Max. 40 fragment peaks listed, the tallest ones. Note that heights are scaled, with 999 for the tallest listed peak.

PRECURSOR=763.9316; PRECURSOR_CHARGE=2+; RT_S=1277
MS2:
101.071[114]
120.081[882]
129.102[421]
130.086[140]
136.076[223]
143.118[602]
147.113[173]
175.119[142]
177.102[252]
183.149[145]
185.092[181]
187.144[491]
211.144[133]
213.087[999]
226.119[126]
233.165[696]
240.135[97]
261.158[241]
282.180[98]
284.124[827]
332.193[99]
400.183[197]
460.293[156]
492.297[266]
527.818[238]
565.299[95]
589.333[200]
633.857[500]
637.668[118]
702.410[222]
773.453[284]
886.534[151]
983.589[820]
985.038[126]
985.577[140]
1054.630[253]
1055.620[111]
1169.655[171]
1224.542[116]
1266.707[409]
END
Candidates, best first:
  LFPDAPLALEANKK [99%]
Modifications: none; Formula: C71H115N17O20; Monoisotopic mass: 1525.8504 Da; Protein's organism: Pteropus alecto; Observed mass: 1525.849 Da; Residues whose order the peaks leave open: L1-F2, A11-K13
Matched peaks: imm F 120.081 | y1-H2O 129.102 | y1-NH3 130.086 | y1 147.113 | int. PL-CO 183.149 | int. PD-CO 185.092 | int. PL 211.144 | int. PD 213.087 | a2 233.165 | b2 261.158 | int. APL 282.180 | int. PDA 284.124 | y4 460.293 | y9^2 492.297 | y10^2 527.818 | int. PDAPLA 565.299 | y5 589.333 | y12^2 633.857 | y6 702.410 | y7 773.453 | y8 886.534 | y9 983.589 | y10 1054.630 | y11 1169.655 | y12 1266.707

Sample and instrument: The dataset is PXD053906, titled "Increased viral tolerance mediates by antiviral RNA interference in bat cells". The sample material stems from Pteropus alecto. Sample details: strain: PaKi (bat kidney cell line); material: cell lysate immunoprecipitate; treatment: Sindbis virus (SINV-GFP) infection; dose: MOI 0.5; time: 24 h post infection; extract: J2 anti-dsRNA antibody pull-down. Enzyme used for proteolysis: trypsin. Instrument: Q Exactive HF (fragmentation by HCD).